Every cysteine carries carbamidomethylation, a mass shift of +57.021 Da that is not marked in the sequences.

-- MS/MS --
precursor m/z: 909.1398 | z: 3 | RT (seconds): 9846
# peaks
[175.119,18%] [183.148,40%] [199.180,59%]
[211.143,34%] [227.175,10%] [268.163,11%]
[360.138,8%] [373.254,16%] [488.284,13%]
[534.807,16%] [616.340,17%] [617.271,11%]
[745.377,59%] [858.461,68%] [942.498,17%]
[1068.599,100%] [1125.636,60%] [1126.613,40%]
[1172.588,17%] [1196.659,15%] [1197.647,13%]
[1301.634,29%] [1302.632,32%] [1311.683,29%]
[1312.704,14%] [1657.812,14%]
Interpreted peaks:
175.119 y1
183.148 internal PI-CO
199.180 a2
211.143 internal PI
227.175 b2
268.163 internal GPI
360.138 internal TEE
373.254 y3
488.284 y4
534.807 y9++
616.340 y5
745.377 y6
858.461 y7
942.498 b9
1068.599 y9
1125.636 y10
1172.588 b11
1196.659 y11
1301.634 b12
1302.632 b12 isotope
1311.683 y12
1657.812 b16
Possible sequences:
  LIGATSHYVTEELDAGPIIEQDVVR - 0.99
Modifications: none
Bond coverage: 14 of 24
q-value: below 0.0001
Protein: Formyltetrahydrofolate deformylase (purU1, Q9HW87)
Location: 214-238
Neutral mass: 2724.398 Da
Order not fixed by the main ion series: G3-V9, T10-E11, P17-I18

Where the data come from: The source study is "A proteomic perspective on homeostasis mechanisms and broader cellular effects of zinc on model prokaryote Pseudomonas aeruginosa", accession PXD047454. This sample is of Pseudomonas aeruginosa PAO1 origin. The sample: material: cells; medium: M9 minimal medium; time: 16 h (mid-log phase). Peptides were generated by digestion with trypsin. These spectra were measured on Q Exactive.